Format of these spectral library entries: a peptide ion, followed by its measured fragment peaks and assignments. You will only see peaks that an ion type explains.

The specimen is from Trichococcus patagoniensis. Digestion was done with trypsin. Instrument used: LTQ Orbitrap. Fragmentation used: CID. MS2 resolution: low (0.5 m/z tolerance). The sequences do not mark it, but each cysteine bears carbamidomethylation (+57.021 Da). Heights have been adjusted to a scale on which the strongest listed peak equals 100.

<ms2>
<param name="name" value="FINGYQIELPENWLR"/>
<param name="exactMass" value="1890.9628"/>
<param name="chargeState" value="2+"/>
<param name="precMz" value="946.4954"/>
<mz_values>594.9 706.2 814.3 815.4 836.1 837.1 909.3 927.3 928.1 965.1 1056.2 1057.3 1061.3 1062.4 1078.1 1079.3 1169.5 1170.6 1297.3 1298.3</mz_values>
<intensity_values>3 3 100 10 16 4 6 30 10 11 25 13 23 12 75 14 25 3 14 6</intensity_values>
<assignment>"b5" "b6-17" "y6" "y6 iso1" "b7" "b7 iso1" "y7-18" "y7" "y7 iso1" "b8" "y8" "y8 iso1" "b9-17" "b9-17 iso1" "b9" "b9 iso1" "y9" "y9 iso1" "y10" "y10 iso1"</assignment>
</ms2>
Confidence in the match: secure, 99%

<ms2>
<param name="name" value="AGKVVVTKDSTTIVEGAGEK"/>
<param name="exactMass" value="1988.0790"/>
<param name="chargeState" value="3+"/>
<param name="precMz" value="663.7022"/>
<mz_values>356.3 449.7 455.2 461.2 554.3 585.4 590.2 594.4 621.1 641.8 650.8 689.3 690.2 700.5 718.2 765.0 767.9 802.2 803.3 817.4 866.8 903.3 1091.4</mz_values>
<intensity_values>17 9 21 18 22 6 25 13 27 11 44 66 15 21 15 27 37 31 9 100 44 20 12</intensity_values>
<assignment>"b4" "b9^2" "b5" "y5" "b6" "b12-18^2" "y6" "b12^2" "y18^3" "b13-18^2" "b13^2" "y7" "y7 iso1" "b14^2" "y14^2" "b15^2" "y15^2" "y8" "y8 iso1" "y16^2" "y17^2" "y9" "y11"</assignment>
</ms2>
Confidence in the match: secure, 99%

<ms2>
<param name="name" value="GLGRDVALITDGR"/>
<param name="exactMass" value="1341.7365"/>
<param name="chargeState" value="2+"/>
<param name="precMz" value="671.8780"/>
<mz_values>232.2 499.3 586.9 662.9 663.6 745.2 765.3 782.3 783.4 844.4 845.4 867.5 895.3 896.3 941.5 959.3 1093.5 1094.6 1111.4 1112.5 1168.4</mz_values>
<intensity_values>36 9 2 12 8 3 2 7 3 8 3 2 11 3 4 8 3 2 100 37 3</intensity_values>
<assignment>"y2" "b5" "y11^2" "precursor-18^2" "precursor-17^2" "y7" "b8-17" "b8" "b8 iso1" "y8" "y8 iso1" "a9" "b9" "b9 iso1" "y9-18" "y9" "b11-18" "b11-18 iso1" "b11" "b11 iso1" "b12"</assignment>
</ms2>
Confidence in the match: secure, 99%